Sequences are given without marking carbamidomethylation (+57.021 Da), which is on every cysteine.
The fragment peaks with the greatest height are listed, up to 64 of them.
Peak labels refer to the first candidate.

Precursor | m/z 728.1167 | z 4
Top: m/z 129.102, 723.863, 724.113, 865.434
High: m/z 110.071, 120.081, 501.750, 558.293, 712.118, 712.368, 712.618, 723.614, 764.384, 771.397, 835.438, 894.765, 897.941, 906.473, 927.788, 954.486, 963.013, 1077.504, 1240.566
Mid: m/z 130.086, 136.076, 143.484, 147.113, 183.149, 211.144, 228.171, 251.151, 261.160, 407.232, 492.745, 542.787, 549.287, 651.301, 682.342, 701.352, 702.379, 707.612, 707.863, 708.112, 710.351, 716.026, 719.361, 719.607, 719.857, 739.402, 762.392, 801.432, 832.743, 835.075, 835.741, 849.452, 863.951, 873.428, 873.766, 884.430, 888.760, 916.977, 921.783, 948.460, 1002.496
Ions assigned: y_1 +K at 147.113 | y_3 +M(+15.99)I at 407.232 | y_5 +ED at 651.301 | y_6 +I at 764.384 | y_7 +T at 865.434 | y_8 +H at 1002.496 | y_8++ at 501.750 | y_9++ +I at 558.293 | y_13++ at 771.397 | y_14++ +K at 835.438 | y_15++ +Y at 916.977 | y_20+++ at 832.743 | y_22+++ +GE at 894.765 | y_23+++ +V at 927.788 | b_2 +KV at 228.171 | b_8 at 948.460 | b_9 +E at 1077.504 | b_10 +Y at 1240.566 | b_15++ at 897.941 | b_16++ +I at 954.486 | b_17+++ +H at 682.342 | b_18+++ +T at 716.026 | b_21+++ +IED at 835.075 | b_23+++ +M(+15.99)I at 921.783 | y_1-H2O at 129.102 | y_1-NH3 at 130.086 | y_7-CH4SO at 801.432 | y_8-H2O++ at 492.745 | y_9-H2O++ at 549.287 | y_12-NH3++ at 719.361 | y_13-CH4SO++ at 739.402 | y_13-H2O++ at 762.392 | b_2-NH3 at 211.144 | p-CH4SO++++ at 712.118 | p-H2O++++ at 723.614 | p-NH3++++ at 723.863 | int IH at 251.151 | H immonium at 110.071 | F immonium at 120.081 | Y immonium at 136.076 | p-CH4SO++++ 13C at 712.368 | p-CH4SO++++ 13C2 at 712.618 | y_12-NH3++ 13C at 719.857 | p-NH3++++ 13C at 724.113
Rank 1: KVGELNCFEYKSPLEIHTIEDM(+15.99)IK - 0.99
Mods: oxidation on M22 | Calculated monoisotopic mass: 2908.4351 Da | Explained intensity: 83% | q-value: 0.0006 | Species: Caenorhabditis elegans | Measured neutral mass: 2908.438 Da | Residues the ladder does not order: G3-E4, L5-F8, S12-E15, E20-D21, M22-I23

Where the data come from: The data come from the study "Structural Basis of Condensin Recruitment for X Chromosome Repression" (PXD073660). Sample: Caenorhabditis elegans. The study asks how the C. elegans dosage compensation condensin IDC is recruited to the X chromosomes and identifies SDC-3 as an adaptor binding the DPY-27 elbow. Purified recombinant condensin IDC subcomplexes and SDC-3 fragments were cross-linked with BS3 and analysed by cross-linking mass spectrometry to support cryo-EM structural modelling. Sample conditions: treatment: BS3 cross-linking; dose: 0.5 mM BS3; extract: in-gel trypsin digest of cross-linked bands. The proteins were cleaved with trypsin. Data acquired on Orbitrap Ascend.